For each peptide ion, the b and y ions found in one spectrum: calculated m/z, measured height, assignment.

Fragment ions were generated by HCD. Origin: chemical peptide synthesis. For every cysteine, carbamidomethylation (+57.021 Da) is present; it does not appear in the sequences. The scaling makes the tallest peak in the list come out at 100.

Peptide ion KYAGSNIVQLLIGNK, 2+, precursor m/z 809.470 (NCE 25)
147.113 <12> y1, 261.156 <18> y2, 292.166 <27> b2, 318.177 <100> y3, 363.203 <19> b3, 420.224 <4> b4, 431.261 <51> y4, 507.256 <8> b5
537.801 <14> b10^2, 544.345 <36> y5, 594.343 <14> b11^2, 621.299 <8> b6, 657.429 <24> y6, 734.383 <28> b7, 736.417 <4> b14^2, 745.422 <55> y14^2
785.488 <32> y7, 833.452 <32> b8, 884.556 <63> y8, 961.510 <19> b9, 997.640 <15> y9, 1074.594 <29> b10, 1111.683 <20> y10, 1187.678 <50> b11
1198.715 <8> y11, 1255.737 <36> y12, 1300.762 <66> b12, 1326.774 <70> y13, 1357.784 <14> b13, 1489.837 <28> y14

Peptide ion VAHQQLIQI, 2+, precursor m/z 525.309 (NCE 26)
132.102 <25> y1, 260.160 <41> y2, 282.648 <2> b5^2, 308.172 <3> b3, 339.190 <22> b6^2, 373.245 <4> y3, 395.732 <16> b7^2, 436.230 <6> b4
459.761 <39> b8^2, 564.289 <19> b5, 677.373 <94> b6, 790.457 <100> b7, 918.516 <42> b8

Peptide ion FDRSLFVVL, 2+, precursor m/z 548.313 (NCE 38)
132.102 <20> y1, 231.170 <21> y2, 419.204 <4> b3, 506.236 <4> b4, 619.320 <20> b5, 766.388 <100> b6, 865.457 <70> b7, 964.525 <7> b8

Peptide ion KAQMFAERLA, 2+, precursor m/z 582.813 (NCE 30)
200.139 <22> b2, 203.139 <3> y2, 328.198 <17> b3, 353.698 <3> y6^2, 359.240 <15> y3, 459.238 <14> b4, 481.747 <18> b8^2, 483.247 <3> y8^2
488.283 <15> y4, 538.289 <8> b9^2, 559.320 <41> y5, 606.307 <6> b5, 677.344 <3> b6, 706.388 <72> y6, 806.387 <3> b7, 837.429 <79> y7
965.487 <81> y8, 1036.524 <100> y9

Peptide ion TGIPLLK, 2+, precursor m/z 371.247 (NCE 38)
147.113 <55> y1, 159.076 <39> b2, 235.670 <9> y4^2, 260.197 <100> y2, 272.160 <3> b3, 373.281 <24> y3, 470.334 <78> y4, 583.418 <4> y5
640.439 <5> y6

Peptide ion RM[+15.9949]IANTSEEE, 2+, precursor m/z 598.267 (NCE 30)
148.060 <53> y1, 277.103 <23> y2, 352.181 <15> b6^2, 406.146 <9> y3, 417.228 <6> b3, 488.265 <17> b4, 602.308 <26> b5, 703.356 <41> b6
790.388 <51> b7, 919.430 <100> b8, 1048.473 <32> b9

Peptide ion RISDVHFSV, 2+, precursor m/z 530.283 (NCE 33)
205.118 <10> y2, 352.187 <4> y3, 354.693 <100> b6^2, 428.227 <17> b7^2, 471.743 <20> b8^2, 472.251 <65> b4, 489.246 <4> y4, 571.320 <91> b5
588.314 <3> y5, 708.379 <46> b6, 855.447 <1> b7

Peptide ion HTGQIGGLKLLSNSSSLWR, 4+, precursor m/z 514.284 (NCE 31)
175.119 <17> y1, 212.601 <4> b4^2, 237.645 <2> y3^2, 239.114 <15> b2, 269.143 <3> b5^2, 281.161 <3> y4^2, 296.135 <2> b3, 297.653 <6> b6^2
324.677 <1> y5^2, 326.164 <2> b7^2, 361.198 <51> y2, 424.194 <68> b4, 469.597 <1> b14^3, 474.282 <42> y3, 503.296 <16> b10^2, 537.278 <14> b5
544.314 <2> y15^3, 559.838 <14> b11^2, 561.314 <100> y4, 603.354 <9> b12^2, 648.346 <54> y5, 651.321 <9> b7, 660.375 <13> b13^2, 703.891 <3> b14^2
730.915 <2> y13^2, 735.378 <20> y6, 747.407 <3> b15^2, 759.425 <6> y14^2, 764.405 <25> b8, 849.421 <3> y7, 892.500 <4> b9, 936.453 <2> y8
1049.537 <3> y9, 1162.621 <2> y10

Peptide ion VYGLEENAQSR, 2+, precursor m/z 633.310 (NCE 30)
175.119 <7> y1, 262.151 <9> y2, 263.139 <28> b2, 320.160 <46> b3, 390.210 <7> y3, 433.245 <4> b4, 461.247 <10> y4, 473.733 <2> y8^2
502.244 <2> y9^2, 562.287 <1> b5, 575.290 <22> y5, 583.775 <13> y10^2, 704.332 <34> y6, 833.375 <61> y7, 946.459 <14> y8, 1003.480 <100> y9
1004.468 <50> b9, 1166.544 <8> y10

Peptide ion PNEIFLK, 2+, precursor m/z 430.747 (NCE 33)
147.113 <97> y1, 212.103 <55> b2, 260.197 <62> y2, 341.146 <100> b3, 407.265 <83> y3, 454.230 <53> b4, 520.349 <30> y4, 601.298 <11> b5
649.392 <28> y5, 714.382 <2> b6, 763.435 <83> y6